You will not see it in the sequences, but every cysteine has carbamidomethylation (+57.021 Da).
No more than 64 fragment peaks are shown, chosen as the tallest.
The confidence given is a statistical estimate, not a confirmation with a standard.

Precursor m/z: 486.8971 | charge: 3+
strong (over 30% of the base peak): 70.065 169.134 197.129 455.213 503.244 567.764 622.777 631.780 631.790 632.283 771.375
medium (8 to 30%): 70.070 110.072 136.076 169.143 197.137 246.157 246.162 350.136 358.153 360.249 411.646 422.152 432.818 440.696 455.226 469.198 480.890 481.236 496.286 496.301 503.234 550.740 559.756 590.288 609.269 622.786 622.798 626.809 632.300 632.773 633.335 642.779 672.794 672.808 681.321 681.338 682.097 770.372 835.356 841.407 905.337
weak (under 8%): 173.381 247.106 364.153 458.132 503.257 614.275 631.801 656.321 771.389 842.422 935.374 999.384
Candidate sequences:
1) PVEEYANCHLAR | 0.99
Modifications: only the fixed ones
Formula: C62H95N19O20S
Error: -1.8 ppm
Explained intensity: 51%
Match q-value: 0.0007
Protein: Serotransferrin (TF, P02787)
Residues: 589-600
Order taken from the database: H9-L10
Ion assignments:
| m/z | ion |
|---|---|
| 70.065 | immonium P |
| 110.072 | immonium H |
| 136.076 | immonium Y |
| 169.134 | a2 |
| 197.129 | b2 |
| 246.157 | y2 |
| 364.153 | internal EYA |
| 422.152 | internal EEY |
| 455.213 | b4 |
| 480.890 | precursor-H2O+++ |
| 496.301 | y4 |
| 622.777 | y10-H2O++ |
| 631.780 | y10++ |
| 632.283 | y10++ 13C |
| 642.779 | b11++ |
| 656.321 | y5 |
| 672.808 | y11-NH3++ |
| 681.321 | y11++ |
| 770.372 | y6 |
| 841.407 | y7 |

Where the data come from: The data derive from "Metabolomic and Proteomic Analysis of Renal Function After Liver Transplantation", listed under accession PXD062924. The sample material stems from Homo sapiens. Serum from liver transplant recipients with normal or impaired kidney function after transplantation, plus one patient whose kidney function recovered, was profiled by untargeted metabolomics and proteomics at 2 and 5 weeks post-transplant. The runs deposited here are repeated iterative MS/MS acquisitions of a pooled, albumin and immunoglobulin depleted serum digest used for peptide identification. Conditions of this sample: run type: pooled QC; method: iterative MS/MS, 8 µl injection, HSA/immunoglobulin depleted. Protease used: trypsin. Fragment ions were generated by CID.